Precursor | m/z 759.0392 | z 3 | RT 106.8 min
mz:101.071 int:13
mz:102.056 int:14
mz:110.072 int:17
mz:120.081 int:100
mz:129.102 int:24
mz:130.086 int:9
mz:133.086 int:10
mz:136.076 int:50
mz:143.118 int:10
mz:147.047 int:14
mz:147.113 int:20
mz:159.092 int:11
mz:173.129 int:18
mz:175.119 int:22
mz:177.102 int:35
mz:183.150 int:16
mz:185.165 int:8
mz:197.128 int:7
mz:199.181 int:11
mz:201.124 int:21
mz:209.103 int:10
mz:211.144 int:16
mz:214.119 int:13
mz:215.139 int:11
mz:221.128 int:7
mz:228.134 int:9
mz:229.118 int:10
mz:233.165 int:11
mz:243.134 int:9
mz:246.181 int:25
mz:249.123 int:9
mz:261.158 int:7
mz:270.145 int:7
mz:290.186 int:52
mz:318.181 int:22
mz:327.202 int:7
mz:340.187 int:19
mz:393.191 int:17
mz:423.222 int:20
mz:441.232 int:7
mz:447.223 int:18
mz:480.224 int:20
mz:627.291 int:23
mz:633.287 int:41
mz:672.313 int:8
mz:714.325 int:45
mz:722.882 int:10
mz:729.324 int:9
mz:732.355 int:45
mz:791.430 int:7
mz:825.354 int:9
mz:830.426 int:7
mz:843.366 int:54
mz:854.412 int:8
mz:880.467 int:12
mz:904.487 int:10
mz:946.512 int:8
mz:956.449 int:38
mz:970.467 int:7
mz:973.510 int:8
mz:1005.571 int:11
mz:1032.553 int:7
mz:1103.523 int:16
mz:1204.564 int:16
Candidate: [Carbamidomethyl]-FLEGEVPLETFLESFSSMR
P(correct): 0.75
Not ruled out: none close
Peak identities:
| m/z | ion |
|---|---|
| 120.081 | imm. F |
| 843.366 | y(7) |
| 290.186 | a(2) |
| 732.355 | b(6) |
| 714.325 | y(6) |
| 633.287 | b(5) |
| 956.449 | y(8) |
| 177.102 | a(1) |
| 627.291 | y(5) |
| 175.119 | y(1) |
| 318.181 | b(2) |
| 201.124 | internal EV-CO |
| 480.224 | y(4) |
| 340.187 | internal PLE |
| 447.223 | b(3) |
| 393.191 | y(3) |
| 183.150 | internal PL-CO |
| 211.144 | internal PL |
| 1103.523 | y(9) |
| 1204.564 | y(10) |
| 102.056 | imm. E |
| 215.139 | internal LE-CO |
| 233.165 | internal FL-CO |
| 229.118 | internal EV |
| 249.123 | internal TF |
| 825.354 | y(7)-H2O |
| 243.134 | internal LE |
| 441.232 | internal PLET |
| 221.128 | internal TF-CO |
| 970.467 | y(17)-H2O^2 |
| 197.128 | internal VP |
| 261.158 | internal FL |

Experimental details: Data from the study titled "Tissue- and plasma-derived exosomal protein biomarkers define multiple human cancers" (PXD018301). Organisms in this study: Homo sapiens and Mus musculus. Sample conditions: strain: 4T1 (breast cancer cell line); material: exosomes from cell culture supernatant; extract: sequential ultracentrifugation, tryptic digest. Peptides were generated by digestion with trypsin. Fragmented by HCD.